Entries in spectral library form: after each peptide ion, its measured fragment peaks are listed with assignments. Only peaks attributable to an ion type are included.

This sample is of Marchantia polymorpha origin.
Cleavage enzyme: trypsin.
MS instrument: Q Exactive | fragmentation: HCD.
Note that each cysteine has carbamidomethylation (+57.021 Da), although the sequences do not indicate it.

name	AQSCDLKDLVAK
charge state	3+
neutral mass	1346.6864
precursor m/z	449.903
m/z | int | annotation
129.10 | 1.00 | y1-H2O
130.09 | 0.30 | y1-NH3
133.04 | 0.09 | immonium C(cam)
147.11 | 0.38 | y1
183.08 | 0.36 | b2-NH3
200.10 | 0.19 | b2
201.12 | 0.12 | y2-NH3
218.15 | 0.49 | y2
363.10 | 0.14 | int(SCD)
393.76 | 0.17 | y7^2+
430.31 | 0.17 | y4
456.28 | 0.10 | int(KDLV)
531.29 | 0.13 | y9^2+
545.33 | 0.21 | y5
574.80 | 0.39 | y10^2+
630.32 | 0.20 | y11-NH3^2+
673.43 | 0.17 | y6
$$$$
P(correct): 0.99

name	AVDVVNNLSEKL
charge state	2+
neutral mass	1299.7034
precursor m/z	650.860
m/z | int | annotation
102.06 | 0.07 | immonium E
132.10 | 0.05 | y1
143.12 | 1.00 | a2
171.11 | 0.50 | b2
173.13 | 0.12 | int(LS-CO)
183.11 | 0.04 | int(LS-H2O)
187.11 | 0.19 | int(VD-CO)
200.14 | 0.08 | int(NL-CO)
201.12 | 0.11 | int(LS)
215.10 | 0.13 | int(VD)
228.14 | 0.07 | int(NL)
260.20 | 0.15 | y2
286.14 | 0.57 | b3
313.19 | 0.05 | int(VVN)
314.17 | 0.08 | int(VDV)
342.18 | 0.05 | int(NNL)
357.21 | 0.16 | a4
385.21 | 0.22 | b4
389.24 | 0.05 | y3
476.27 | 0.10 | y4
589.36 | 0.04 | y5
703.39 | 0.08 | y6
817.45 | 0.22 | y7
916.52 | 0.27 | y8
1015.57 | 0.11 | y9
1130.61 | 0.33 | y10
$$$$
P(correct): 0.99

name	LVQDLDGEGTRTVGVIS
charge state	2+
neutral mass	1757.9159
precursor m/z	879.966
m/z | int | annotation
101.07 | 0.51 | immonium Q
185.17 | 1.00 | a2
213.16 | 0.44 | b2
219.13 | 0.45 | y2
244.09 | 0.33 | int(QD)
341.22 | 0.57 | b3
456.25 | 0.57 | b4
721.37 | 0.26 | b14^2+
731.44 | 0.35 | y7
889.50 | 0.34 | y9
1075.56 | 0.52 | y11
1190.59 | 0.43 | y12
$$$$
P(correct): 0.99

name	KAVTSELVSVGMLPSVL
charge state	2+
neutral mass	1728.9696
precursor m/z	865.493
m/z | int | annotation
102.06 | 0.07 | immonium E
104.05 | 0.21 | immonium M
129.10 | 0.15 | int(VG-CO)
157.10 | 0.13 | int(VG)
159.11 | 0.14 | int(VS-CO)
167.08 | 0.35 | int(PS-H2O)
173.13 | 0.11 | int(VT-CO)
183.11 | 0.20 | b2-NH3
185.09 | 0.34 | int(PS)
187.11 | 0.15 | int(VS)
201.12 | 0.15 | int(VT)
215.14 | 0.08 | int(EL-CO)
217.08 | 0.06 | int(SE)
231.17 | 0.22 | y2
243.14 | 0.08 | int(EL)
244.13 | 0.05 | int(SVG)
254.15 | 0.27 | int(AVT-H2O)
266.15 | 0.36 | int(PSV-H2O)
272.16 | 0.12 | int(AVT)
284.16 | 0.31 | int(PSV)
318.20 | 0.06 | y3
397.25 | 0.09 | y4-H2O
415.26 | 1.00 | y4
487.29 | 0.06 | b5
528.34 | 0.11 | y5
536.31 | 0.20 | b11^2+
729.41 | 0.10 | b7
828.48 | 0.17 | b8
915.50 | 0.06 | b9
996.57 | 0.09 | b10-H2O
1014.58 | 0.06 | b10
1071.61 | 0.25 | b11
1202.65 | 0.24 | b12
1297.70 | 0.05 | b13-H2O
1298.71 | 0.05 | b13-NH3
1315.73 | 0.32 | b13
$$$$
P(correct): 0.99